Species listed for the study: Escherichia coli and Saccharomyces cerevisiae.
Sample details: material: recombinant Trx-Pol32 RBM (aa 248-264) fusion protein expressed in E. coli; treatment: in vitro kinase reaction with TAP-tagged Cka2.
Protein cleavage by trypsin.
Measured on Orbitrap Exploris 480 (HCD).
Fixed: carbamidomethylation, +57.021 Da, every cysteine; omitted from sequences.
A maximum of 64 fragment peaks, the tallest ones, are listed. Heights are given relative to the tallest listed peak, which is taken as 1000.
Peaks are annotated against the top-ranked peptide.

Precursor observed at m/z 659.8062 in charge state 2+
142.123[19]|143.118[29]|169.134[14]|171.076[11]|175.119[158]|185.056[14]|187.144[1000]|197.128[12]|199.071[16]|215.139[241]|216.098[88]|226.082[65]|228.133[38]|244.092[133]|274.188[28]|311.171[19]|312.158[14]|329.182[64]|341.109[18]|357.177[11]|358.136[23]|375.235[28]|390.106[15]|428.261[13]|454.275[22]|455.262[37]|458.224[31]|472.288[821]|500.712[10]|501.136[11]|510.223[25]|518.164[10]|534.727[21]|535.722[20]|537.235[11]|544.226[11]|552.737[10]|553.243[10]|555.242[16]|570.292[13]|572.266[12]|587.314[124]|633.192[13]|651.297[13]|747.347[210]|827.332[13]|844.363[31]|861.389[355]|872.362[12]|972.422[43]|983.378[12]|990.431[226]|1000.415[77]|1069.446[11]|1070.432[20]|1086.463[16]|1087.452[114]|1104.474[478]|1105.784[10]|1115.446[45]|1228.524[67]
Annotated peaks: 175.119 = y1; 187.144 = a2; 197.128 = b2-H2O; 215.139 = b2; 216.098 = internal-NE-CO; 226.082 = internal-NE-H2O; 228.133 = internal-LN; 244.092 = internal-NE; 274.188 = y2; 311.171 = b3-H2O; 312.158 = b3-NH3; 329.182 = b3; 357.177 = internal-LNE; 358.136 = internal-NEN; 375.235 = y3; 390.106 = internal-NCD; 454.275 = y4-H2O; 455.262 = y4-NH3; 458.224 = b4; 472.288 = y4; 518.164 = internal-NENC; 544.226 = y9-NH3(2+); 552.737 = y9(2+); 553.243 = y9(2+) 13C; 555.242 = b5-NH3; 570.292 = y5-NH3; 572.266 = b5; 587.314 = y5; 651.297 = p-NH3(2+); 747.347 = y6; 844.363 = y7-NH3; 861.389 = y7; 972.422 = y8-H2O; 990.431 = y8; 1086.463 = y9-H2O; 1087.452 = y9-NH3; 1104.474 = y9
Candidate sequences:
- TLNENCDPTVR	0.99
Modifications: only the fixed ones
Elemental formula: C52H87N17O21S
Mass error: -0.4 ppm
Bond coverage: 9 of 10
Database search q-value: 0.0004
Source protein: UPF0047 protein YjbQ (yjbQ, P0AF49)
Location: 50-60
Measured neutral mass: 1317.598 Da